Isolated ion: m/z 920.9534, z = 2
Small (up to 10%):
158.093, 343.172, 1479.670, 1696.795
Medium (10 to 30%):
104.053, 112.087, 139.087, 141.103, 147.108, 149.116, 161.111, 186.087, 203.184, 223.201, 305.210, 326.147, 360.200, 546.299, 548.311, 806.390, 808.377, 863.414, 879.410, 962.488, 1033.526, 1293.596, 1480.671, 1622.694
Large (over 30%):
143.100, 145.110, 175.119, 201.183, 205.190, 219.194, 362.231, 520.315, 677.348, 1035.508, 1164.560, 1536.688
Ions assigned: 175.119: y1 | 360.200: y3 | 546.299: y5 | 808.377: y7 | 879.410: y8 | 1035.508: y10 | 1293.596: y12 | 1479.670: y13 | 362.231: b1 | 548.311: b2 | 677.348: b3 | 806.390: b4 | 863.414: b5 | 962.488: b6 | 1033.526: b7 | 1164.560: b8 | 158.093: y1-NH3 | 343.172: y3-NH3 | 520.315: a2 | 186.087: internal GQ | 104.053: Imm-M | 112.087: Imm-R-NH3 | 305.210: tag ion | 1480.671: y13 M+1
Suggested sequence: [iTRAQ8plex]-GWEEGVAMMSVGQR [99%]
PTMs: an iTRAQ 8-plex tag on the N-terminus | Theoretical neutral mass: 1839.8914 Da | Share of listed intensity explained: 55% | Bonds covered: 11 of 13 | Taxon: Acanthochromis polyacanthus | Measured neutral mass: 1839.892 Da | Residues the ladder does not order: S10-V11, G12-Q13

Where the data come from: Sample species: Acanthochromis polyacanthus. Whole brain proteins from AllPrep flow-through, acetone precipitated, urea lysis, trypsin digestion, Sep-Pak desalting, iTRAQ 8-plex labelling of pooled samples, SCX fractionation into 15 fractions, nanoLC-MS/MS on Q Exactive HF, positive mode, top-10 HCD, three technical replicates. Conditions of this sample: material: whole brain; time: juvenile, 5 weeks old; extract: protein, tryptic peptides, SCX fractionated; mixed channels: control and elevated CO2 (short-term, long-term, inter-generational) for sensitive and tolerant parental phenotypes. Digestion protease: trypsin. Spectrometer: Q Exactive HF.